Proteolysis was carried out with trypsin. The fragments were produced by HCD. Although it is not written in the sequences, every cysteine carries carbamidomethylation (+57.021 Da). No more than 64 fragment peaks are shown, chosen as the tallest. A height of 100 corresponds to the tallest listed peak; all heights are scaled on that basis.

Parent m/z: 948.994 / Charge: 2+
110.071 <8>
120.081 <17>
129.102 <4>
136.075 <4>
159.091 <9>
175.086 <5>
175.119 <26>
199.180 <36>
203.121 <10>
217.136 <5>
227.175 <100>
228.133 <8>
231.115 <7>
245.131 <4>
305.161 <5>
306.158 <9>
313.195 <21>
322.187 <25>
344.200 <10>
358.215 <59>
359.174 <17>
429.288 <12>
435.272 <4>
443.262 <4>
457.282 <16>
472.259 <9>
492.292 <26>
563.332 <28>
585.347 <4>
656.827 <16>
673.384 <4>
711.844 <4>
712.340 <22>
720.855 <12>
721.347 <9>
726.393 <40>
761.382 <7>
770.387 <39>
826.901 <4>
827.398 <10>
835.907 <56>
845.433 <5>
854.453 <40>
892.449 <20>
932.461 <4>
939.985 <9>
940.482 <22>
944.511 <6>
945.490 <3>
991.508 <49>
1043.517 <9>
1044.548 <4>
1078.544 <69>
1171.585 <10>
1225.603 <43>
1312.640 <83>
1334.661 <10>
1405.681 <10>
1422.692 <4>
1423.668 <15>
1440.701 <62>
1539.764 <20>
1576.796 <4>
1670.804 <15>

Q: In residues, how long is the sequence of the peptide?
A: 16 amino acid residues.

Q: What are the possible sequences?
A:
1. ILMVQSFSHQYAGIFR - 0.99

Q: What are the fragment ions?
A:
b2+	227.175
y11+	1312.640
y9+	1078.544
y12+	1440.701
b3+	358.215
y14++	835.907
y8+	991.508
y10+	1225.603
y7+	854.453
y6+	726.393
y13++	770.387
a2+	199.180
y5+	563.332
y1+	175.119
y4+	492.292
y2+	322.187
precursor-NH3++	940.482
y12-NH3++	712.340
y15++	892.449
y13+	1539.764
internal MVQ	359.174
Imm-F	120.081
b4+	457.282
y11++	656.827
y12-NH3+	1423.668
y14+	1670.804
y12++	720.855
a4+	429.288
b10+	1171.585
internal MV-CO	203.121
b11+	1334.661
y14-NH3++	827.398
internal LMV	344.200
b12+	1405.681
internal LMVQ	472.259
precursor-H2O++	939.985
Imm-H	110.071
internal VQ	228.133
y13-H2O++	761.382
internal MV	231.115
y2-NH3+	305.161
internal LM-CO	217.136
y12-H2O++	711.844
y3+	435.272
Imm-Y	136.075
internal LM	245.131
y14-H2O++	826.901
y12-H2O+	1422.692
b5+	585.347

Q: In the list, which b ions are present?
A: b2, b3, b4, b5, b10, b11 and b12.

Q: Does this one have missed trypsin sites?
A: No missed sites.

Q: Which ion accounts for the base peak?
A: You are looking at b2+ at m/z 227.175, which corresponds to the first 2 residues (IL), charge 1+.